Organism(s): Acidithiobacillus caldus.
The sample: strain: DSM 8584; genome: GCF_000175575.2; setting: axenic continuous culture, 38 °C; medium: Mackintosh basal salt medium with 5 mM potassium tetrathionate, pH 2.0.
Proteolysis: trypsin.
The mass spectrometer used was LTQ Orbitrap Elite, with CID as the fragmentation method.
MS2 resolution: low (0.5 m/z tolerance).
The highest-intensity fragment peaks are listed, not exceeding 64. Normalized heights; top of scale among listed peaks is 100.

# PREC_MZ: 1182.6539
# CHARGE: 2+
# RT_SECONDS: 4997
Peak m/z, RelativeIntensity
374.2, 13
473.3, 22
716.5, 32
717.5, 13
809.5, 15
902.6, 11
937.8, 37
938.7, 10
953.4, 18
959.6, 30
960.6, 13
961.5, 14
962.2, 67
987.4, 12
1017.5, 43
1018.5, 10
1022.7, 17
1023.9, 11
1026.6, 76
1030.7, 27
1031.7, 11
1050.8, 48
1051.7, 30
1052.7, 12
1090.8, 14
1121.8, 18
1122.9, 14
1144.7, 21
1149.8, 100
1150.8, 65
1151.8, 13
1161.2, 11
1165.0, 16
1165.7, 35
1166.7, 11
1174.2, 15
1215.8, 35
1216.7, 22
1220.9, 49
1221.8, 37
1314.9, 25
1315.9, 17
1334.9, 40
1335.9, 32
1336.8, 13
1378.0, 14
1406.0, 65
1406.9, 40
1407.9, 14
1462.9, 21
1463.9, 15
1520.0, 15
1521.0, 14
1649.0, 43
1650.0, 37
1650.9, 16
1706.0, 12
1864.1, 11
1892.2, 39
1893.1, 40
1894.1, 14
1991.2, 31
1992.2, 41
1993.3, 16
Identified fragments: 473.3 (y4); 716.5 (y7 +GSV); 902.6 (y9 +GE); 959.6 (y10 +G); 1030.7 (y11 +A); 1144.7 (y12 +N); 1215.8 (y13 +A); 1314.9 (y14 +V); 1090.8 (y21++); 809.5 (b7); 937.8 (b8 +Q); 1050.8 (b9 +I); 1149.8 (b10 +V); 1220.9 (b11 +A); 1334.9 (b12 +N); 1406.0 (b13 +A); 1462.9 (b14 +G); 1520.0 (b15 +G); 1649.0 (b16 +E); 1706.0 (b17 +G); 1892.2 (b19 +SV); 1991.2 (b20 +V); 1022.7 (a9); 1121.8 (a10); 1378.0 (a13); 1864.1 (a19); 717.5 (y7 isotope); 938.7 (b8 isotope); 960.6 (y10 isotope); 1031.7 (y11 isotope); 1051.7 (b9 isotope); 1150.8 (b10 isotope); 1216.7 (y13 isotope); 1221.8 (b11 isotope); 1315.9 (y14 isotope); 1335.9 (b12 isotope); 1406.9 (b13 isotope); 1463.9 (b14 isotope); 1521.0 (b15 isotope); 1650.0 (b16 isotope); 1893.1 (b19 isotope); 1992.2 (b20 isotope)
Peptide candidates:
1) AIEEPLRQIVANAGGEGSVVLNK - almost certain, 99%
PTMs: none
Formula: C102H174N30O34
Mass error: +5.2 ppm
Backbone bonds with an ion: 14 of 22
Precursor neutral mass: 2363.293 Da
Residues the ladder does not order: A1-I2, E3-R7, S18-V19, L21-K23